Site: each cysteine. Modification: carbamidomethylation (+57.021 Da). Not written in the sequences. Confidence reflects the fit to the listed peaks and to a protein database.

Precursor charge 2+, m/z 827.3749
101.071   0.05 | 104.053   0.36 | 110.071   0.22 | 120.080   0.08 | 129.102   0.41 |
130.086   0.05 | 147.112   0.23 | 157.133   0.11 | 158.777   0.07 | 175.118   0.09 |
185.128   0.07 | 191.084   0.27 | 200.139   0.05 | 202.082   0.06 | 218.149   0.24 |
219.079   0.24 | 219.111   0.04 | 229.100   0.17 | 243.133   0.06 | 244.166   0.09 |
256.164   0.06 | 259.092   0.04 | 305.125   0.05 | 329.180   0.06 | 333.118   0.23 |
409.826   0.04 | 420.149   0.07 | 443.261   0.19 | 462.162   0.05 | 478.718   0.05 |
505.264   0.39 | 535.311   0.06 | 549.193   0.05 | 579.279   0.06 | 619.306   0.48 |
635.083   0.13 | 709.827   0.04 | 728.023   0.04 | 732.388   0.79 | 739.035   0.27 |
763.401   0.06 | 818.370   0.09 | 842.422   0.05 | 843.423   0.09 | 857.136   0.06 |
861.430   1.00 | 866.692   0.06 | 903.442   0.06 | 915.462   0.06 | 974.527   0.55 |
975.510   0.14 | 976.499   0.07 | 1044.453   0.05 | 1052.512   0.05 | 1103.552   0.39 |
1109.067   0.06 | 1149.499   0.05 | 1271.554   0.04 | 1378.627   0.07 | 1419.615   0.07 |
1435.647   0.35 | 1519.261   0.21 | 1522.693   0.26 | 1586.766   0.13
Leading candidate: MSGGW(+31.99)ELELNGTEAK
Estimated confidence: 90%
Formula: C69H108N18O27S
Monoisotopic mass: 1652.7352 Da
Share of listed intensity explained: 69%
Bonds covered: 12 of 14
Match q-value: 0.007
From protein: Complement component 1 Q subcomponent-binding protein, mitochondrial (C1QBP, Q07021)
Order taken from the database: G11-E13
Peak labels: 104.053 (immonium M), 129.102 (y1-H2O), 130.086 (y1-NH3), 147.112 (y1), 191.084 (a2), 200.139 (y2-H2O), 202.082 (internal SGG), 218.149 (y2), 219.079 (b2), 243.133 (internal EL), 305.125 (a4), 329.180 (y3-H2O), 333.118 (b4), 420.149 (internal SGGW(+31.99)), 462.162 (internal GGW(+31.99)E), 505.264 (y5), 619.306 (y6), 709.827 (y13-NH3²⁺), 732.388 (y7), 818.370 (parent-H2O²⁺), 843.423 (y8-H2O), 861.430 (y8), 974.527 (y9), 1103.552 (y10), 1149.499 (b10), 1378.627 (y12), 1435.647 (y13), 1522.693 (y14)

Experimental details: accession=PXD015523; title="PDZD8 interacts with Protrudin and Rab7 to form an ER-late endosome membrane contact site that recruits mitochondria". The sample analysed here came from Homo sapiens. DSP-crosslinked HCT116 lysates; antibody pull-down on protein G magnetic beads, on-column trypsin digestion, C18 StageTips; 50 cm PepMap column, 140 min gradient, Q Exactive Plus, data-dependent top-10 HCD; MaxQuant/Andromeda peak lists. Recorded for this sample: strain: HCT116; material: cells; treatment: DSP crosslinking; extract: immunoprecipitation, on-bead tryptic digest. The proteins had been digested by trypsin. Mass spectrometer: Q Exactive Plus. Peaks come from MaxQuant's processed lists, in which most multiply charged fragments are given as 1+.